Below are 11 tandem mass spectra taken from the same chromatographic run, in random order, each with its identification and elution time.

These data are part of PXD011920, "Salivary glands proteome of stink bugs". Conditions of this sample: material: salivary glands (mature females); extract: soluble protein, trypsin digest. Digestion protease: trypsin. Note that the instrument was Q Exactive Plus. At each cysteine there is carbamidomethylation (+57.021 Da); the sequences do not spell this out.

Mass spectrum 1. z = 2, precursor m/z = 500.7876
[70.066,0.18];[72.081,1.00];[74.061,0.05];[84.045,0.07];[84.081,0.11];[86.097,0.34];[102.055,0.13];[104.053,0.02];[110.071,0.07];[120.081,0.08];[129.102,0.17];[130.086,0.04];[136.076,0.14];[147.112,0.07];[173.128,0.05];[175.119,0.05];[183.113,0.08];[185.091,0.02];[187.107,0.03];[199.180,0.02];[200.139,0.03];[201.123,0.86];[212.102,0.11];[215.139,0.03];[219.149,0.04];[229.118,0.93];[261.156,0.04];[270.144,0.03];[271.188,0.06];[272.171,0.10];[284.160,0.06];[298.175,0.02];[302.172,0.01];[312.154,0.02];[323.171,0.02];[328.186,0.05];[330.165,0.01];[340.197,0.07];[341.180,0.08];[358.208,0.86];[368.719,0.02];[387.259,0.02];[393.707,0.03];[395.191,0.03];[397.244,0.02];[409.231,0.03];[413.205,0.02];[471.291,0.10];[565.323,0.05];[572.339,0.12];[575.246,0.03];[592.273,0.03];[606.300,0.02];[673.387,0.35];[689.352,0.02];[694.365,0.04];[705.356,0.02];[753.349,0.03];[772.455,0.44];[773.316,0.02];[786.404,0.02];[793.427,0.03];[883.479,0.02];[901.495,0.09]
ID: VEVTTLPNK
Confidence in the match: confident
Competing matches: none found
Peak identities: 147.112 -> y1; 261.156 -> y2; 358.208 -> y3; 471.291 -> y4; 572.339 -> y5; 673.387 -> y6; 772.455 -> y7; 901.495 -> y8; 229.118 -> b2; 328.186 -> b3; 129.102 -> y1-H2O; 130.086 -> y1-NH3; 340.197 -> y3-H2O; 341.180 -> y3-NH3; 883.479 -> y8-H2O; 201.123 -> a2; 212.102 -> int(PN); 215.139 -> int(TL); 284.160 -> int(VTT-H2O); 302.172 -> int(VTT); 312.154 -> int(EVT-H2O); 330.165 -> int(EVT); 70.066 -> imm P; 72.081 -> imm V; 74.061 -> imm T; 84.045 -> imm E-H2O; 84.081 -> imm K-NH3; 86.097 -> imm L/I; 102.055 -> imm E
RT: 19.3 min

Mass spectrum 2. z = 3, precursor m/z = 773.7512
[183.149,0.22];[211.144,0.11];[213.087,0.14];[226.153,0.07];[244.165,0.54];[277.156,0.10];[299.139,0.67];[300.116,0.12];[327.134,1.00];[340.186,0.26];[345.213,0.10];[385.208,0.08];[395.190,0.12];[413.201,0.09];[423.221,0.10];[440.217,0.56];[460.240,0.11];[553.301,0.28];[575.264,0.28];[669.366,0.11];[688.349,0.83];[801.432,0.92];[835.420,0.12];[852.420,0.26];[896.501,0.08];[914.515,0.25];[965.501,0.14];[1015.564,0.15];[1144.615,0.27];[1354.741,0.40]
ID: YYILPDSLPLETLLIDDTPK
Confidence in the match: confident
Competing matches: none found
Peak identities: 244.165 -> y2; 345.213 -> y3; 460.240 -> y4; 575.264 -> y5; 688.349 -> y6; 801.432 -> y7; 914.515 -> y8; 1015.564 -> y9; 1144.615 -> y10; 1354.741 -> y12; 327.134 -> b2; 440.217 -> b3; 553.301 -> b4; 852.420 -> b7; 965.501 -> b8; 226.153 -> y2-H2O; 896.501 -> y8-H2O; 669.366 -> y12-NH3++; 299.139 -> a2; 183.149 -> int(LP-CO); 211.144 -> int(LP); 213.087 -> int(PD); 277.156 -> int(YI); 300.116 -> int(PDS); 340.186 -> int(PLE); 413.201 -> int(LPDS)
RT: 66.3 min

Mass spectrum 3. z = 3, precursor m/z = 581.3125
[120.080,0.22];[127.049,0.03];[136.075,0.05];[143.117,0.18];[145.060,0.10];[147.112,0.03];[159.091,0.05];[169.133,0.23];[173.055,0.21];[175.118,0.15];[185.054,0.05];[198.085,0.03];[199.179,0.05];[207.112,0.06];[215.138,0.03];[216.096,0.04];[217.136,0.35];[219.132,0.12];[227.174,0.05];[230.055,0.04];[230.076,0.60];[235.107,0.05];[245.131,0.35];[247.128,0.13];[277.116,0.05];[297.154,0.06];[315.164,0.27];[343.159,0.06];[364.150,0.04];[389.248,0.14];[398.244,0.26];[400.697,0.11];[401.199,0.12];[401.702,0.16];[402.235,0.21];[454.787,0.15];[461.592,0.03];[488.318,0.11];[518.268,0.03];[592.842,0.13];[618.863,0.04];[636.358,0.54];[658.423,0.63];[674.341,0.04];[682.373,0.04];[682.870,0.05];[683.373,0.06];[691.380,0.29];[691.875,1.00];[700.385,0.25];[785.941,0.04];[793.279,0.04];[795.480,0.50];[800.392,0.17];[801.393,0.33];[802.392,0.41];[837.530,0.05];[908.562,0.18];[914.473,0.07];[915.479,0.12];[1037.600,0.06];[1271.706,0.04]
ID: DGGIQSFELHGLVTLR
Confidence in the match: confident
Competing matches: none found
Peak identities: 175.118 -> y1; 389.248 -> y3; 488.318 -> y4; 658.423 -> y6; 795.480 -> y7; 398.244 -> y7++; 908.562 -> y8; 454.787 -> y8++; 1037.600 -> y9; 592.842 -> y10++; 1271.706 -> y11; 636.358 -> y11++; 700.385 -> y12++; 173.055 -> b2; 230.076 -> b3; 343.159 -> b4; 691.380 -> y12-H2O++; 691.875 -> y12-NH3++; 145.060 -> a2; 315.164 -> a4; 198.085 -> int(QS-H2O); 207.112 -> int(SF-CO); 215.138 -> int(TL); 216.096 -> int(QS); 235.107 -> int(SF); 277.116 -> int(FE); 364.150 -> int(SFE); 120.080 -> imm F
RT: 45.5 min

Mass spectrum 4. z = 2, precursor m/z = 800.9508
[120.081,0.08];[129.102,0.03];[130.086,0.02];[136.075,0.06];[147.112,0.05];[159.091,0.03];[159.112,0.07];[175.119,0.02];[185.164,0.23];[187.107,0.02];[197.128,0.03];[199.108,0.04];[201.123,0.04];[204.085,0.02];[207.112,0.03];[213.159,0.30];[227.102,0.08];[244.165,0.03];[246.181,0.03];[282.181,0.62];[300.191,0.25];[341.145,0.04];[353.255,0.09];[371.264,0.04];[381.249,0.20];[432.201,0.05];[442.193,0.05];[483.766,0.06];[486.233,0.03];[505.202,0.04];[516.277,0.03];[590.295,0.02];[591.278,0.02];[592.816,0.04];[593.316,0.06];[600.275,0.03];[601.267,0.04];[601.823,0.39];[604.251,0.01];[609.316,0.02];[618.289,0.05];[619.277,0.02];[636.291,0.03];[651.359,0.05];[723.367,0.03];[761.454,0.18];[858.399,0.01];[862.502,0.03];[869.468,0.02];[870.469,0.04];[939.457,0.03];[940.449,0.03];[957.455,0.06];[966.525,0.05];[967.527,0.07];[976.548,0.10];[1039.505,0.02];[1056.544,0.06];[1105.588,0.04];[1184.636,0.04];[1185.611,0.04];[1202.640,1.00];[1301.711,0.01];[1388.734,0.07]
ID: VLSVPENTPFTAVVK
Confidence in the match: confident
Competing matches: none found
Peak identities: 147.112 -> y1; 246.181 -> y2; 761.454 -> y7; 862.502 -> y8; 976.548 -> y9; 1105.588 -> y10; 1202.640 -> y11; 601.823 -> y11++; 1301.711 -> y12; 651.359 -> y12++; 1388.734 -> y13; 213.159 -> b2; 300.191 -> b3; 1185.611 -> b11; 129.102 -> y1-H2O; 130.086 -> y1-NH3; 1184.636 -> y11-H2O; 592.816 -> y11-H2O++; 593.316 -> y11-NH3++; 282.181 -> b3-H2O; 381.249 -> b4-H2O; 185.164 -> a2; 159.112 -> int(SV-CO); 187.107 -> int(SV); 197.128 -> int(VP); 199.108 -> int(TP); 201.123 -> int(LS); 227.102 -> int(PE); 341.145 -> int(PEN); 442.193 -> int(PENT); 516.277 -> int(PFTAV); 120.081 -> imm F
RT: 41.8 min

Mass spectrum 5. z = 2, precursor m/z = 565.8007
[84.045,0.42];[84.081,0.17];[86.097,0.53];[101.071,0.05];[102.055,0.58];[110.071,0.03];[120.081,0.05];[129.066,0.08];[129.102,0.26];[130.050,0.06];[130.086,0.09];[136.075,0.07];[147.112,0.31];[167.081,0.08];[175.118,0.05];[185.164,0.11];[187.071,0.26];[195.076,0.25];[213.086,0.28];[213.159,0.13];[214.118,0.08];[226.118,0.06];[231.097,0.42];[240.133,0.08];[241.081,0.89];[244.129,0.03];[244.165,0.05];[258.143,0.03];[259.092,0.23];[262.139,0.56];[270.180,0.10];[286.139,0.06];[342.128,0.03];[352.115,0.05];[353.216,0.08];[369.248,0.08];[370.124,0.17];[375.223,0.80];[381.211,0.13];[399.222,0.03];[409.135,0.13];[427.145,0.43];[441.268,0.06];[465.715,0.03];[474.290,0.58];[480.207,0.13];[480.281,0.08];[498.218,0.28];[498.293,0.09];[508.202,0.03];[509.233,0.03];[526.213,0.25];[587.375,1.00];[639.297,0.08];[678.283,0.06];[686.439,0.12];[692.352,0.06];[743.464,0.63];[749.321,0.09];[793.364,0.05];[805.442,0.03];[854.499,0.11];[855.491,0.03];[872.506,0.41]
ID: EEEGVLVLDK
Confidence in the match: confident
Competing matches: none found
Peak identities: 147.112 -> y1; 262.139 -> y2; 375.223 -> y3; 474.290 -> y4; 587.375 -> y5; 686.439 -> y6; 743.464 -> y7; 872.506 -> y8; 259.092 -> b2; 129.102 -> y1-H2O; 130.086 -> y1-NH3; 244.129 -> y2-H2O; 854.499 -> y8-H2O; 241.081 -> b2-H2O; 370.124 -> b3-H2O; 427.145 -> b4-H2O; 526.213 -> b5-H2O; 639.297 -> b6-H2O; 102.055 -> a1; 231.097 -> a2; 185.164 -> int(VL-CO); 187.071 -> int(EG); 213.159 -> int(VL); 270.180 -> int(GVL); 286.139 -> int(EGV); 369.248 -> int(GVLV); 399.222 -> int(EGVL); 441.268 -> int(LVLD); 84.045 -> imm E-H2O; 84.081 -> imm K-NH3; 86.097 -> imm L/I
RT: 28.5 min

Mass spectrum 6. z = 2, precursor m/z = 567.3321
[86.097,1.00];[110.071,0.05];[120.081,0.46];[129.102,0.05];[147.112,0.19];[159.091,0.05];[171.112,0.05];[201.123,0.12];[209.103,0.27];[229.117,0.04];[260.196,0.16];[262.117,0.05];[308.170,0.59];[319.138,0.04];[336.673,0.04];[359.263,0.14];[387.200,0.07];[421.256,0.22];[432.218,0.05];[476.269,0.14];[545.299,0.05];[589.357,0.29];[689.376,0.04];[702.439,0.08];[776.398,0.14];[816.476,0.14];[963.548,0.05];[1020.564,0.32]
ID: IGFNILTDIK
Confidence in the match: confident
Competing matches: none found
Peak identities: 147.112 -> y1; 260.196 -> y2; 476.269 -> y4; 589.357 -> y5; 702.439 -> y6; 816.476 -> y7; 963.548 -> y8; 1020.564 -> y9; 171.112 -> b2; 432.218 -> b4; 545.299 -> b5; 129.102 -> y1-H2O; 201.123 -> int(DI-CO); 229.117 -> int(DI); 262.117 -> int(FN); 319.138 -> int(GFN); 86.097 -> imm L/I; 120.081 -> imm F
RT: 48.5 min

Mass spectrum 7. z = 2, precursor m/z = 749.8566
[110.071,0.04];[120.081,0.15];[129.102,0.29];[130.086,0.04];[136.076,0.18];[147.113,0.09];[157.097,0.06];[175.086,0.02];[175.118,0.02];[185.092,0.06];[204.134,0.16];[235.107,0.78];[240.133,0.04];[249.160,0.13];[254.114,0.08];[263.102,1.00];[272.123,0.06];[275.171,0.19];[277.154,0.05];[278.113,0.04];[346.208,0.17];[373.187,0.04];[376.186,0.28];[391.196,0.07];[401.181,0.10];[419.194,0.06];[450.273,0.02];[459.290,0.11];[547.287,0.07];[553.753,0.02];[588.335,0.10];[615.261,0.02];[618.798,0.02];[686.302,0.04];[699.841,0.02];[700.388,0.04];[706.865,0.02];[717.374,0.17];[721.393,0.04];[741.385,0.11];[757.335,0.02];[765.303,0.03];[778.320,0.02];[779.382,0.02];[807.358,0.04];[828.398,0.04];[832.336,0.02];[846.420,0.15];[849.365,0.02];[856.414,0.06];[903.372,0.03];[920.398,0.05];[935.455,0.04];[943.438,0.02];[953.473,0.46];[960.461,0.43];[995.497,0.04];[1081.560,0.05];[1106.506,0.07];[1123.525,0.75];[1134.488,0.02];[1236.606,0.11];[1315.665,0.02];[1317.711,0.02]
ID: DFIYNEEELAAGK
Confidence in the match: confident
Competing matches: none found
Peak identities: 147.113 -> y1; 204.134 -> y2; 275.171 -> y3; 346.208 -> y4; 459.290 -> y5; 588.335 -> y6; 717.374 -> y7; 846.420 -> y8; 960.461 -> y9; 1123.525 -> y10; 1236.606 -> y11; 263.102 -> b2; 376.186 -> b3; 129.102 -> y1-H2O; 130.086 -> y1-NH3; 943.438 -> y9-NH3; 1106.506 -> y10-NH3; 553.753 -> y10-NH3++; 765.303 -> b6-NH3; 235.107 -> a2; 249.160 -> int(IY-CO); 277.154 -> int(IY); 278.113 -> int(YN); 391.196 -> int(IYN); 120.081 -> imm F; 136.076 -> imm Y
RT: 36.1 min

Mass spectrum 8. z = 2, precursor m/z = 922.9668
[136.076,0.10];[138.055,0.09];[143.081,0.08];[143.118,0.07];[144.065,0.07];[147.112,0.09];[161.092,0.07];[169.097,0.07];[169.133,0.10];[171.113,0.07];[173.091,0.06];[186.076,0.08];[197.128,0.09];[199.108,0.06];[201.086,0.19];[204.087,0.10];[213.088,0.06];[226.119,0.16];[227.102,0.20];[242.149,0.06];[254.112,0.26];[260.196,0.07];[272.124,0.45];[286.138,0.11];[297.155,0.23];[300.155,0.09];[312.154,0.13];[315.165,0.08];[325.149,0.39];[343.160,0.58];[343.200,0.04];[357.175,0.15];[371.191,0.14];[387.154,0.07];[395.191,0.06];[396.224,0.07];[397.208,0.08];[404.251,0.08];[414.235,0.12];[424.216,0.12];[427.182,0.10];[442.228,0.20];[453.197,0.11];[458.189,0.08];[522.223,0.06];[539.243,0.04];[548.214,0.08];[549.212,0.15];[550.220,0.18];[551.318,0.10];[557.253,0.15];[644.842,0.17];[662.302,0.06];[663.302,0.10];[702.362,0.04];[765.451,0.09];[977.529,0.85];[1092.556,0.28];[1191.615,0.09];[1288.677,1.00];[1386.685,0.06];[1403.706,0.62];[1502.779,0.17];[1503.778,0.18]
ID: EAAAVDPVDPDTLFSAVK
Confidence in the match: confident
Competing matches: none found
Peak identities: 147.112 -> y1; 404.251 -> y4; 551.318 -> y5; 765.451 -> y7; 977.529 -> y9; 1092.556 -> y10; 1191.615 -> y11; 1288.677 -> y12; 644.842 -> y12++; 1403.706 -> y13; 702.362 -> y13++; 1502.779 -> y14; 201.086 -> b2; 272.124 -> b3; 343.160 -> b4; 442.228 -> b5; 557.253 -> b6; 1386.685 -> y13-NH3; 254.112 -> b3-H2O; 325.149 -> b4-H2O; 424.216 -> b5-H2O; 539.243 -> b6-H2O; 173.091 -> a2; 315.165 -> a4; 414.235 -> a5; 143.081 -> int(AA); 143.118 -> int(AV-CO); 169.133 -> int(PV-CO); 171.113 -> int(AV); 197.128 -> int(PV); 213.088 -> int(DP); 242.149 -> int(AAV); 286.138 -> int(AVD); 312.154 -> int(VDP); 357.175 -> int(AAVD); 427.182 -> int(DPVD); 1503.778 -> y14 iso1
RT: 47.1 min

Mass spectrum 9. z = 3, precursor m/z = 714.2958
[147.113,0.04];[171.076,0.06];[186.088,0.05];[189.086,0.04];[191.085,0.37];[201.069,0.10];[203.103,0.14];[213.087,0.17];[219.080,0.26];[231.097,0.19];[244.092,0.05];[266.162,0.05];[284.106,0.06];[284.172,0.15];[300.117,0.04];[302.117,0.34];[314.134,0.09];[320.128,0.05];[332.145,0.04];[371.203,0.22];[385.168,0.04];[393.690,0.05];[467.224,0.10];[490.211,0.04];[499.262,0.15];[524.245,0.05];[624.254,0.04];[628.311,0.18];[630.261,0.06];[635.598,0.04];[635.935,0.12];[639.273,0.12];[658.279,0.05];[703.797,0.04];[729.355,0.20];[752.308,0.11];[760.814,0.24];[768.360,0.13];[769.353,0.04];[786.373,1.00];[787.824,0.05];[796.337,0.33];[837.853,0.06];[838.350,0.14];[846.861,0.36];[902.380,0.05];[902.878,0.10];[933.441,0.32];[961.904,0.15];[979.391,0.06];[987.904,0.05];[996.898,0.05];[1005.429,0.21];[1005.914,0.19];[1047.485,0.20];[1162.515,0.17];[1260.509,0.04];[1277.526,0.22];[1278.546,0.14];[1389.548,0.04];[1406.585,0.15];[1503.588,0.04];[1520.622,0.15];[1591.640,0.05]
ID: MSTETANEDDNFGTEQSHK
Confidence in the match: confident
Competing matches: none found
Peak identities: 147.113 -> y1; 284.172 -> y2; 371.203 -> y3; 499.262 -> y4; 628.311 -> y5; 729.355 -> y6; 786.373 -> y7; 393.690 -> y7++; 933.441 -> y8; 467.224 -> y8++; 1047.485 -> y9; 524.245 -> y9++; 1162.515 -> y10; 1277.526 -> y11; 639.273 -> y11++; 1406.585 -> y12; 703.797 -> y12++; 1520.622 -> y13; 760.814 -> y13++; 796.337 -> y14++; 846.861 -> y15++; 961.904 -> y17++; 1005.429 -> y18++; 219.080 -> b2; 320.128 -> b3; 266.162 -> y2-H2O; 768.360 -> y7-H2O; 769.353 -> y7-NH3; 1260.509 -> y11-NH3; 630.261 -> y11-H2O++; 1389.548 -> y12-NH3; 1503.588 -> y13-NH3; 752.308 -> y13-NH3++; 787.824 -> y14-NH3++; 837.853 -> y15-H2O++; 838.350 -> y15-NH3++; 902.380 -> y16-H2O++; 996.898 -> y18-NH3++; 201.069 -> b2-H2O; 302.117 -> b3-H2O; 191.085 -> a2; 171.076 -> int(ST-H2O); 186.088 -> int(AN); 189.086 -> int(ST); 203.103 -> int(TE-CO); 213.087 -> int(TE-H2O); 231.097 -> int(TE); 244.092 -> int(NE); 314.134 -> int(TET-H2O); 332.145 -> int(TET); 902.878 -> y16-H2O++ iso1
RT: 17.2 min

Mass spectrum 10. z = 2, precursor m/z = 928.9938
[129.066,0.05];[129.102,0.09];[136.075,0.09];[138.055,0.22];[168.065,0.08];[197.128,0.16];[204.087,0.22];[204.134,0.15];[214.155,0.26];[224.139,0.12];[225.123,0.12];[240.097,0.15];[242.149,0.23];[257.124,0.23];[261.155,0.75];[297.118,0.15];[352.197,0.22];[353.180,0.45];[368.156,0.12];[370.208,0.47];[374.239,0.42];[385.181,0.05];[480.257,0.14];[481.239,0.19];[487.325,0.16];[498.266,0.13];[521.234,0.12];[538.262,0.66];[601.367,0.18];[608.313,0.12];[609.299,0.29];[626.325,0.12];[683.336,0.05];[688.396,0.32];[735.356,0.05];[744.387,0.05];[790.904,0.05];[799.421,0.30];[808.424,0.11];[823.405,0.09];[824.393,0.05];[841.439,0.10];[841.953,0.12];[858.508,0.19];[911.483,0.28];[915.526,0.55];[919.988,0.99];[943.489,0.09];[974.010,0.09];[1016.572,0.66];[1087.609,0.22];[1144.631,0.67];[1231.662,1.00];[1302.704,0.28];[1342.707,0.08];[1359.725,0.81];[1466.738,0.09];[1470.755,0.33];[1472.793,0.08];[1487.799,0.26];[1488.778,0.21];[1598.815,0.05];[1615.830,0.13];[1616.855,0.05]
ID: QLQQGASGATGGLSNLLGGK
Confidence in the match: confident
Competing matches: none found
Peak identities: 204.134 -> y2; 261.155 -> y3; 374.239 -> y4; 487.325 -> y5; 601.367 -> y6; 688.396 -> y7; 858.508 -> y9; 915.526 -> y10; 1016.572 -> y11; 1087.609 -> y12; 1144.631 -> y13; 1231.662 -> y14; 1302.704 -> y15; 1359.725 -> y16; 744.387 -> y17++; 1615.830 -> y18; 808.424 -> y18++; 242.149 -> b2; 370.208 -> b3; 498.266 -> b4; 626.325 -> b6; 129.102 -> y1-H2O; 1470.755 -> y17-NH3; 1598.815 -> y18-NH3; 799.421 -> y18-H2O++; 224.139 -> b2-H2O; 225.123 -> b2-NH3; 352.197 -> b3-H2O; 353.180 -> b3-NH3; 480.257 -> b4-H2O; 481.239 -> b4-NH3; 538.262 -> b5-NH3; 608.313 -> b6-H2O; 609.299 -> b6-NH3; 823.405 -> b9-H2O; 824.393 -> b9-NH3; 214.155 -> a2; 919.988 -> precursor-H2O++; 129.066 -> int(GA); 257.124 -> int(QQ); 385.181 -> int(QQGA)
RT: 36.9 min

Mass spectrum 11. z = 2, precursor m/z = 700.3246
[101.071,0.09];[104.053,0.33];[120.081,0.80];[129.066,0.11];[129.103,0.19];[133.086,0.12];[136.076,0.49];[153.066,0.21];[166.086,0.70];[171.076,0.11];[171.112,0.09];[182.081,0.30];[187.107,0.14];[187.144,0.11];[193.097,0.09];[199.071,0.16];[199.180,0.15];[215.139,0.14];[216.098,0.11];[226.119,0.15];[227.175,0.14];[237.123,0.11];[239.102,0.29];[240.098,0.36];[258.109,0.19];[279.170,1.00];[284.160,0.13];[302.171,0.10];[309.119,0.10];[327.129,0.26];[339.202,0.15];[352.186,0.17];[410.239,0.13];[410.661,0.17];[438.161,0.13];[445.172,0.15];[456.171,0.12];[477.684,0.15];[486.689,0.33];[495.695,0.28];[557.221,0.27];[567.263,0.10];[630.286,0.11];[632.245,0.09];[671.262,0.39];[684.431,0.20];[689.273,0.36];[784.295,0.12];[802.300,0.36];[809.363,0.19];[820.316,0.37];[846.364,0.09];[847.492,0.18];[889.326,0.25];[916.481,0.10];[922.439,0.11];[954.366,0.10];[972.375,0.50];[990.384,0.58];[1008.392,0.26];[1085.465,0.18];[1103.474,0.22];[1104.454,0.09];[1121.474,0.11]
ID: EQSETGGMSTLLF
Confidence in the match: confident
Competing matches: none found
Peak identities: 166.086 -> y1; 279.170 -> y2; 258.109 -> b2; 632.245 -> b6; 689.273 -> b7; 820.316 -> b8; 1008.392 -> b10; 1121.474 -> b11; 240.098 -> b2-H2O; 327.129 -> b3-H2O; 456.171 -> b4-H2O; 557.221 -> b5-H2O; 671.262 -> b7-H2O; 802.300 -> b8-H2O; 889.326 -> b9-H2O; 990.384 -> b10-H2O; 1103.474 -> b11-H2O; 1104.454 -> b11-NH3; 187.144 -> int(TL-CO); 199.180 -> int(LL-CO); 215.139 -> int(TL); 216.098 -> int(QS); 227.175 -> int(LL); 284.160 -> int(STL-H2O); 302.171 -> int(STL); 101.071 -> imm Q; 104.053 -> imm M; 120.081 -> imm F
RT: 49.3 min